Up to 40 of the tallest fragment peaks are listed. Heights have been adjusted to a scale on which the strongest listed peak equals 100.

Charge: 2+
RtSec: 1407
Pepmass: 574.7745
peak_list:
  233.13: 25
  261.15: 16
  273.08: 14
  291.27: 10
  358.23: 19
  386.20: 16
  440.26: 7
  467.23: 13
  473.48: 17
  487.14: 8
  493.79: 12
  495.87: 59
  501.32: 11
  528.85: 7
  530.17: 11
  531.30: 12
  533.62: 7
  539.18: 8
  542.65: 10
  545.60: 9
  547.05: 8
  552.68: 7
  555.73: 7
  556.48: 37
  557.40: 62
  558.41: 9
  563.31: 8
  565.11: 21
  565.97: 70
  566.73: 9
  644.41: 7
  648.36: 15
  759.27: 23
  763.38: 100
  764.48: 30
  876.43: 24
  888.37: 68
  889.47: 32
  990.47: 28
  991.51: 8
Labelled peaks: 291.27 is y3+ +GSK, 648.36 is y6+ +EDI, 763.38 is y7+ +D, 876.43 is y8+ +I, 990.47 is y9+ +N, 495.87 is y9++, 531.30 is y10++ +A, 273.08 is b3+ +SAN, 386.20 is b4+ +I, 358.23 is a4+, 501.32 is b5+ or y5-H2O+, 565.97 is prec-H2O++, 764.48 is y7+ M+1, 991.51 is y9+ M+1
Rank 1: SANIDEDIGSK (99%)
Calculated monoisotopic mass: 1147.5357 Da
Explained intensity: 48%
Cleavages seen: 6 of 10
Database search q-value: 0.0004

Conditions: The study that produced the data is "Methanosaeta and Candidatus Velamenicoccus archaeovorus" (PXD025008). Sample conditions: run type: fraction series; organism: Methanosaeta and Candidatus Velamenicoccus archaeovorus (enrichment culture); material: cells; medium: methanogenic medium with limonene as carbon source; fraction: gel slice 01. Cleaved with trypsin. Fragment spectra were generated by CID and measured on LTQ Orbitrap Velos. Expect fragment mass errors of up to 0.5 m/z.